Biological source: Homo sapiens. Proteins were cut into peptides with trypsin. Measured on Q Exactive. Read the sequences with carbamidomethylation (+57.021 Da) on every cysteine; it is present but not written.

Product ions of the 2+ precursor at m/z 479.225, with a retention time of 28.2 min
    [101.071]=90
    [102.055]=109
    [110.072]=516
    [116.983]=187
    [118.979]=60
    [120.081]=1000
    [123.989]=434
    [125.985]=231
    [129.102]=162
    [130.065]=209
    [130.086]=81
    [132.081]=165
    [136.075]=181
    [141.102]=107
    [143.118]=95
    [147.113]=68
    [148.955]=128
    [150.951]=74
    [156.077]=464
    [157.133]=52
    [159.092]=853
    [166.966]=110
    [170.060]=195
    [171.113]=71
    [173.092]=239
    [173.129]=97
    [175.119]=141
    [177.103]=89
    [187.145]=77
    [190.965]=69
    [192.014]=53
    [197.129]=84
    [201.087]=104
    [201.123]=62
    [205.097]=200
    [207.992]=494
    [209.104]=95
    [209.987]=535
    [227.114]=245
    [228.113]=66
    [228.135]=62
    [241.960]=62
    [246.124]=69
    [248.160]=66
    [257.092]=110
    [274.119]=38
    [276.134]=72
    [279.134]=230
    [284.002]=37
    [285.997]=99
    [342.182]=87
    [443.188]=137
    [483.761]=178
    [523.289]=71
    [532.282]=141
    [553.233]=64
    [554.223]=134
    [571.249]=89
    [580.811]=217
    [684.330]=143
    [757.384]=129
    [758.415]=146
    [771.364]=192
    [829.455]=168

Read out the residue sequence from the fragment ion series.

Precursor record: m/z 479.225 | charge 2+ | neutral mass 956.435 Da.

The y ions, taken from the C-terminus, build up from water plus a proton (19.018):
y1 156.077: +137.059 = H
y2 227.114: +71.037 = A
y4 443.188: +216.074 = possibly D + T, or E + S (order not shown)
y5 571.249: +128.061 = Q
y6 684.330: +113.081 = L/I
y7 771.364: +87.034 = S
From: last y ion; to: whole peptide (MH+); difference: 186.08 = W

So far the sequence reads WSLQ[216.074]AH, with masses in place of the unread parts. Leu and Ile weigh the same, so both are written L.

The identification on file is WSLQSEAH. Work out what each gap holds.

216.074 = SE (calculated 216.075)
Whole peptide: calculated 956.435 Da, measured 956.435.

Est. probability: 99%
Peak annotations: immonium Q = 101.071, immonium E = 102.055, immonium H = 110.072, y1 = 156.077, immonium W = 159.092, y2-18 = 209.104, y2 = 227.114, a2 = 246.124, b2 = 274.119, y4 = 443.188, y5-18 = 553.233, y5-17 = 554.223, y5 = 571.249, y6 = 684.330, y7 = 771.364